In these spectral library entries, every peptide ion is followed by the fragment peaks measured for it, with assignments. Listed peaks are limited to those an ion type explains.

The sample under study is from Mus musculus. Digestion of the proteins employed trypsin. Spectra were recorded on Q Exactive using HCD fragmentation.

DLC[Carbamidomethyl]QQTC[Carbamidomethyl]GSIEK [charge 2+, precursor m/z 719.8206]
130.086:1255 [y1-NH3]
133.043:9487 [immonium C(cam)]
147.113:2722 [y1]
201.124:8892 [a2]
229.118:2649 [b2]
257.122:644 [internal-QQ]
258.145:2457 [y2-H2O]
276.155:2637 [y2]
289.096:5425 [internal-C[Carbamidomethyl]Q]
389.149:4329 [b3]
389.240:1396 [y3]
390.147:620 [internal-QTC[Carbamidomethyl]]
417.154:1177 [internal-C[Carbamidomethyl]QQ]
452.715:540 [y8-H2O++]
476.274:1383 [y4]
516.748:1243 [y9-H2O++]
533.293:4189 [y5]
596.758:2255 [y10-H2O++]
597.253:2842 [y10-NH3++]
605.765:2910 [y10++]
676.302:616 [y6-NH3]
693.324:6025 [y6]
746.312:504 [b6]
794.372:10000 [y7]
904.416:1744 [y8-H2O]
905.401:4146 [y8-NH3]
922.431:7388 [y8]
1032.475:1454 [y9-H2O]
1033.463:6133 [y9-NH3]
1050.489:5884 [y9]
1193.492:1026 [y10-NH3]
1210.517:3853 [y10]
Probability correct: 99%

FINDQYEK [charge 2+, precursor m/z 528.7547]
130.086:1105 [y1-NH3]
136.076:929 [immonium Y]
147.113:1405 [y1]
230.077:322 [internal-ND]
233.165:10000 [a2]
244.093:450 [internal-DQ]
258.145:743 [y2-H2O]
261.159:1024 [b2]
264.135:210 [internal-QY-CO]
276.155:788 [y2]
292.129:239 [internal-QY]
293.112:288 [internal-YE]
358.135:1948 [internal-NDQ]
421.168:192 [internal-QYE]
439.220:1531 [y3]
521.200:784 [internal-NDQY]
549.266:401 [y4-H2O]
550.250:803 [y4-NH3]
567.277:932 [y4]
682.301:1254 [y5]
779.317:950 [y6-NH3]
796.347:6997 [y6]
909.428:1130 [y7]
Probability correct: 99%

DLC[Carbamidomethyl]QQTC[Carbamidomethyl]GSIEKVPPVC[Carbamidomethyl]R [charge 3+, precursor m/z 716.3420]
133.043:2468 [immonium C(cam)]
201.123:3840 [a2]
229.119:971 [b2]
240.134:435 [internal-EK-H2O]
258.146:230 [internal-EK]
289.096:1230 [internal-C[Carbamidomethyl]Q]
314.665:1248 [y5++]
361.154:251 [a3]
389.149:1106 [b3]
417.155:443 [internal-C[Carbamidomethyl]QQ]
517.206:176 [b4]
531.274:920 [y4]
592.825:191 [y10++]
611.303:172 [y5-NH3]
621.339:230 [y11++]
621.843:276 [y11++ M+1]
628.242:190 [b5-NH3]
628.324:10000 [y5]
640.305:387 [y16+++]
701.352:769 [y12++]
727.392:1268 [y6]
751.877:1814 [y13++]
806.903:562 [y14-H2O++]
807.399:1123 [y14-NH3++]
815.906:1410 [y14++]
855.488:611 [y7]
870.928:735 [y15-H2O++]
871.429:1547 [y15-NH3++]
879.936:1107 [y15++]
959.953:1097 [y16++]
984.531:589 [y8]
1097.618:210 [y9]
1241.658:259 [y11]
1401.701:177 [y12]
1502.734:202 [y13]
Probability correct: 99%